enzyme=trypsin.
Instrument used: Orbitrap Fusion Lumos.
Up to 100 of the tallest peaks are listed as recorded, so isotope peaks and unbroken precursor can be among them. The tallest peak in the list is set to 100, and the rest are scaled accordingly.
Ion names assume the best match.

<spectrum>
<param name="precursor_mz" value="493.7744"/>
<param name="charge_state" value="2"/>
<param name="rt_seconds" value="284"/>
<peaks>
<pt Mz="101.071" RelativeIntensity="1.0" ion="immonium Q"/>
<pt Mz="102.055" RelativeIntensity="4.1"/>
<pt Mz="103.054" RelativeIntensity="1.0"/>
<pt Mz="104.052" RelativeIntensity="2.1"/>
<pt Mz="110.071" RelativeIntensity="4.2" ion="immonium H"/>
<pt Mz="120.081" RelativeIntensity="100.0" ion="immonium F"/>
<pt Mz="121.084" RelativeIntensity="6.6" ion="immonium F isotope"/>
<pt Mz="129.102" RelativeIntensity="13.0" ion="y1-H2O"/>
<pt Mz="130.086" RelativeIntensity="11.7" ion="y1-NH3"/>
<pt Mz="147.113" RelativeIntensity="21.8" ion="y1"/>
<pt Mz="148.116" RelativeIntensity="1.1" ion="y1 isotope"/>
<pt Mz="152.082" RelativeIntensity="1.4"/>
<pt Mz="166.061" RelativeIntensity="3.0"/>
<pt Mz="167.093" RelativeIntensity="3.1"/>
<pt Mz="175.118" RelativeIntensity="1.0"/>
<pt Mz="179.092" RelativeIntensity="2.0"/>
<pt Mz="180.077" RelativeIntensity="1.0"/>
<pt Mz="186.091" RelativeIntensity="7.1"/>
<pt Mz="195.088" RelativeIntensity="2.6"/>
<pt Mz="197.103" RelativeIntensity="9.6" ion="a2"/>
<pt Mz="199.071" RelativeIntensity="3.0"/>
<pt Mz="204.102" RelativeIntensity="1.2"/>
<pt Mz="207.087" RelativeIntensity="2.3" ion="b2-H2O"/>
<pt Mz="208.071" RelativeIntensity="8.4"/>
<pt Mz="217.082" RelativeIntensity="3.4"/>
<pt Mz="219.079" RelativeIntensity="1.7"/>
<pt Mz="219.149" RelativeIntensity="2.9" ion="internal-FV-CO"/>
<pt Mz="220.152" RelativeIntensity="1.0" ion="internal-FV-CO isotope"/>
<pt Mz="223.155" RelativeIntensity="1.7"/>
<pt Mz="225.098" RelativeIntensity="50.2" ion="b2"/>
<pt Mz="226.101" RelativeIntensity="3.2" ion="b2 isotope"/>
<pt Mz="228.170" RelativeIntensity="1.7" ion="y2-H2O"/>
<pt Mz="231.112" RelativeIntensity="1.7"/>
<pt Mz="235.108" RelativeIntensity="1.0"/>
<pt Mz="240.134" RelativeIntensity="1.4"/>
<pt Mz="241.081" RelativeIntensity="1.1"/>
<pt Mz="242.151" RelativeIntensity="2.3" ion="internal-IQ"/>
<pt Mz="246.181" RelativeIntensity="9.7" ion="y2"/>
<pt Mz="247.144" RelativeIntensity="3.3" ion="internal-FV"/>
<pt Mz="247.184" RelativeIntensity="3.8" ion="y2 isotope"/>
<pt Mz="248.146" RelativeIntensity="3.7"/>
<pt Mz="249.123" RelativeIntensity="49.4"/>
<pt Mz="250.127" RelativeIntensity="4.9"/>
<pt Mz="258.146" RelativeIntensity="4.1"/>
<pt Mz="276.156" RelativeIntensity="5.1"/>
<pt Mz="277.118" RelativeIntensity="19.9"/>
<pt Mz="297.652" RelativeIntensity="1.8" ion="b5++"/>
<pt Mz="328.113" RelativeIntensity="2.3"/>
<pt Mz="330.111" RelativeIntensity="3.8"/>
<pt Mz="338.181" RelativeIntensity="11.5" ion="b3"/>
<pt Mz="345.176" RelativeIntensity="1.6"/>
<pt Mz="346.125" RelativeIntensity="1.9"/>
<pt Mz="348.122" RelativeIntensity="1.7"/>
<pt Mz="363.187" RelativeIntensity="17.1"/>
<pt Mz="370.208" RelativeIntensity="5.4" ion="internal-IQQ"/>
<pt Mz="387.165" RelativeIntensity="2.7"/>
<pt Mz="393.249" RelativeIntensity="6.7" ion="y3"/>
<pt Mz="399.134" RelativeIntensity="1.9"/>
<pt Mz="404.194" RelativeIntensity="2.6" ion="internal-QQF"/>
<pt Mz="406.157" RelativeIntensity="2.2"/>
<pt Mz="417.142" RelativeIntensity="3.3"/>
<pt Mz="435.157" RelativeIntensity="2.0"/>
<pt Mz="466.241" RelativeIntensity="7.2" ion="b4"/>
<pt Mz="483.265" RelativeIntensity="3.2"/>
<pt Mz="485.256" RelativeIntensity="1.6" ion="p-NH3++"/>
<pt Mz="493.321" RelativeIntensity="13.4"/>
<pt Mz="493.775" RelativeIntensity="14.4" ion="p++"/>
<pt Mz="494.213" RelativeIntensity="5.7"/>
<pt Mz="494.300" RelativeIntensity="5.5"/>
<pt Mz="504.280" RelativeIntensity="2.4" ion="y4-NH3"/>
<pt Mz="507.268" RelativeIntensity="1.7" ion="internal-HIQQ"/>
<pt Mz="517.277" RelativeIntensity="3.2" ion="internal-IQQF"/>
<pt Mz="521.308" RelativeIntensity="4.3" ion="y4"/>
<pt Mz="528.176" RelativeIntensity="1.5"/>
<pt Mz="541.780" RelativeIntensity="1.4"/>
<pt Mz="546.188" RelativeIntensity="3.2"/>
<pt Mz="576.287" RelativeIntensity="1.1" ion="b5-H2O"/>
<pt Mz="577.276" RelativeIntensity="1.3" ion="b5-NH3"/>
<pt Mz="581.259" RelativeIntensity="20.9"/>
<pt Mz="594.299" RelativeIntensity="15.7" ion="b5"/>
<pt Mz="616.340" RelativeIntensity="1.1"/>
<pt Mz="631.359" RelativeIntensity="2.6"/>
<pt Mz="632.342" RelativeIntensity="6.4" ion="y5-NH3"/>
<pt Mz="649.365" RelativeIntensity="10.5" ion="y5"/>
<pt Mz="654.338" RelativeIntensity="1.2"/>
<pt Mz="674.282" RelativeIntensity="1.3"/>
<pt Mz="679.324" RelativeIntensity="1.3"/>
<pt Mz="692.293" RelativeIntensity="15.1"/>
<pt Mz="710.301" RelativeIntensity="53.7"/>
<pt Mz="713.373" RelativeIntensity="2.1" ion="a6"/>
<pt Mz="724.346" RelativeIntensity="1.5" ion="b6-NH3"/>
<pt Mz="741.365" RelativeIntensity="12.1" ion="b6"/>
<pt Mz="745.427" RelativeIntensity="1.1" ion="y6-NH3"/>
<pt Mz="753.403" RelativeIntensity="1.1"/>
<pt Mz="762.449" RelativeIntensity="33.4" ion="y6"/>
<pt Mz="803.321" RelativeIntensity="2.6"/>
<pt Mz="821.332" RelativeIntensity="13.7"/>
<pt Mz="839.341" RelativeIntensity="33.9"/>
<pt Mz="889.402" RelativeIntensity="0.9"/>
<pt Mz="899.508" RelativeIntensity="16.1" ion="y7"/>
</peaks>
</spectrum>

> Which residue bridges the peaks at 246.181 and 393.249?
The gap equals 147.068 and corresponds to phenylalanine (F), which has a residue mass of 147.068.

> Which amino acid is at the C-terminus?
Lysine, i.e. K.

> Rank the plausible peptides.
- SHIQQFVK 99%

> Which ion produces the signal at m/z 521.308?
The ion at m/z 521.308 is y4, corresponding to the last 4 residues (QFVK), charge 1+.

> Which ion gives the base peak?
m/z 120.081 is immonium F: the immonium ion of phenylalanine.

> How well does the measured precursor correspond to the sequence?
Calculated m/z: 493.7745; error: -0.3 ppm.

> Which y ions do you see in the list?
y1, y2, y3, y4, y5, y6 and y7.